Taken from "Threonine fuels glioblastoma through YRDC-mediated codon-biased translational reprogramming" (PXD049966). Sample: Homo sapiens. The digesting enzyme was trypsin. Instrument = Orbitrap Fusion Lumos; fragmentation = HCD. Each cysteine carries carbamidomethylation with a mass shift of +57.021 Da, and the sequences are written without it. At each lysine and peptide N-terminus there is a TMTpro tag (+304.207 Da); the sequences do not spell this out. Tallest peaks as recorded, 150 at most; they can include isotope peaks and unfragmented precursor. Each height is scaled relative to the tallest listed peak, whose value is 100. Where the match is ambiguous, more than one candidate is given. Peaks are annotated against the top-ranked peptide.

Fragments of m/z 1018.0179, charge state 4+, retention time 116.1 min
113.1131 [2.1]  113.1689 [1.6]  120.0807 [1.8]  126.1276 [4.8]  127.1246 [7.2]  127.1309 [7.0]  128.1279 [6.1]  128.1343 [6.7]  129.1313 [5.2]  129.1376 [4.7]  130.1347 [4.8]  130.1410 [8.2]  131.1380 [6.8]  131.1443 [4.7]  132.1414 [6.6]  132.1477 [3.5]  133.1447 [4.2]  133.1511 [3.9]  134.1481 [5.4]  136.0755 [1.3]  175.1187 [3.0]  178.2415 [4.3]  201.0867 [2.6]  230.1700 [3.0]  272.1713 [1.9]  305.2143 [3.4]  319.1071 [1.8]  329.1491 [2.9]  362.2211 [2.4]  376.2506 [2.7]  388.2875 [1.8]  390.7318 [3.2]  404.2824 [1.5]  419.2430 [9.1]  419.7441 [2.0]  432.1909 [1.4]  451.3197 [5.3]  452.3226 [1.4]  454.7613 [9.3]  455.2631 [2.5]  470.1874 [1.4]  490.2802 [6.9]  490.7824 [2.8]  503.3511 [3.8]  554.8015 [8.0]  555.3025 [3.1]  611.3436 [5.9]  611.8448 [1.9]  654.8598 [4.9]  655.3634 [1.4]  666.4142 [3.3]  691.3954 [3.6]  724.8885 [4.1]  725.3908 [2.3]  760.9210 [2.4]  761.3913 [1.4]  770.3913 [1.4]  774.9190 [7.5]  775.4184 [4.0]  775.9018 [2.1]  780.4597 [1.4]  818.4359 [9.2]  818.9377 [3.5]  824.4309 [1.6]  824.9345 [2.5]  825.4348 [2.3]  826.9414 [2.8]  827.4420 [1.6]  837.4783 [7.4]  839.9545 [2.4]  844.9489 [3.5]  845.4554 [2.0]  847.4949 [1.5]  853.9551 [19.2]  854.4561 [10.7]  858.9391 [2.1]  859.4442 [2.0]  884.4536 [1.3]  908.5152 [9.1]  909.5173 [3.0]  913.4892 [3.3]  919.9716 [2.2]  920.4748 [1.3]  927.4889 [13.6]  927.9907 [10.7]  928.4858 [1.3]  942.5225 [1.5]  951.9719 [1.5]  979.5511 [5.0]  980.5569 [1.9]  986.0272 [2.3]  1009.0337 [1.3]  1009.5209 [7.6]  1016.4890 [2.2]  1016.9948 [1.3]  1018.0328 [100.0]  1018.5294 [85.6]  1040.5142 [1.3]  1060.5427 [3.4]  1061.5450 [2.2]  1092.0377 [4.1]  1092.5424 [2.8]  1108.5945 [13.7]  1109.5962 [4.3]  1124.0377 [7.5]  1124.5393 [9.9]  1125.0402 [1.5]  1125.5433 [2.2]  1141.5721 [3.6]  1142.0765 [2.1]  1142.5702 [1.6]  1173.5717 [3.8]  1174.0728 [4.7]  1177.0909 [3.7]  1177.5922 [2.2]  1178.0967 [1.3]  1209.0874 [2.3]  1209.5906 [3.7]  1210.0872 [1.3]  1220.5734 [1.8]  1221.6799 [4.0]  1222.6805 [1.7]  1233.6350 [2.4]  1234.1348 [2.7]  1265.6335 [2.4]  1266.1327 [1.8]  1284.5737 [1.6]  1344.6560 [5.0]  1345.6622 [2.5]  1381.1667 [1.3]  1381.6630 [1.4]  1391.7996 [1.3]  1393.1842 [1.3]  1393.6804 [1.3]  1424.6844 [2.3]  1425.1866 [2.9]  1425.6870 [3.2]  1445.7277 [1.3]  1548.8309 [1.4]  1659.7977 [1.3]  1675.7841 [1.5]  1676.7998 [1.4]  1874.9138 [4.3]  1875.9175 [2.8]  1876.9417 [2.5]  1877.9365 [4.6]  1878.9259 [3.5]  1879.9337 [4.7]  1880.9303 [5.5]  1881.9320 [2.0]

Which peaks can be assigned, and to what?
y1 +R at 175.12, y10 at 1284.57, y11++ +K at 858.94, y13++ +AD at 951.97, y16++ +SQE at 1124.04, y17++ +V at 1173.57, y18++ +A at 1209.09, y19++ +L at 1265.63, y21++ +CA at 1381.17, y22++ +S at 1424.68, b1 +V at 404.28, b2 +V at 503.35, b3 +Y at 666.41, b5 +GG at 780.46, b6 +G at 837.48, b7 +A at 908.52, b8 +A at 979.55, b9 +E at 1108.59, b10 +I at 1221.68, y9-CH4SO at 1060.54, y10-CH4SO at 1220.57, y11-CH4SO++ at 826.94, y13-CH4SO++ at 919.97, y16-CH4SO++ at 1092.04, y17-CH4SO++ at 1141.57, y18-CH4SO++ at 1177.09, y19-CH4SO++ at 1233.64, internal SCA at 319.11, internal ISCA at 432.19, immonium Y at 136.08, cleaved tag at 305.21, reporter at 126.13, reporter at 127.12, reporter at 127.13, reporter at 128.13, reporter at 128.13, reporter at 129.13, reporter at 129.14, reporter at 130.13, reporter at 130.14, reporter at 131.14, reporter at 131.14, reporter at 132.14, reporter at 132.15, reporter at 133.14, reporter at 133.15, reporter at 134.15, y11-CH4SO++ 13C at 827.44, y11++ 13C at 859.44, b7 13C at 909.52, y13-CH4SO++ 13C at 920.47, b8 13C at 980.56, y9-CH4SO 13C at 1061.55, y16-CH4SO++ 13C at 1092.54, b9 13C at 1109.60, y16++ 13C at 1124.54, y16++ 13C2 at 1125.04, y16++ 13C3 at 1125.54, y17-CH4SO++ 13C at 1142.08, y17-CH4SO++ 13C2 at 1142.57, y17++ 13C at 1174.07, y18-CH4SO++ 13C at 1177.59, y18-CH4SO++ 13C2 at 1178.10, y18++ 13C at 1209.59, y18++ 13C2 at 1210.09, b10 13C at 1222.68, y19-CH4SO++ 13C at 1234.13, y19++ 13C at 1266.13, y21++ 13C at 1381.66, y22++ 13C at 1425.19, y22++ 13C2 at 1425.69

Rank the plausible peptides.
VVYGGGAAEISCALAVSQEADKCPTLEQYAM[+15.9949]R (very strong)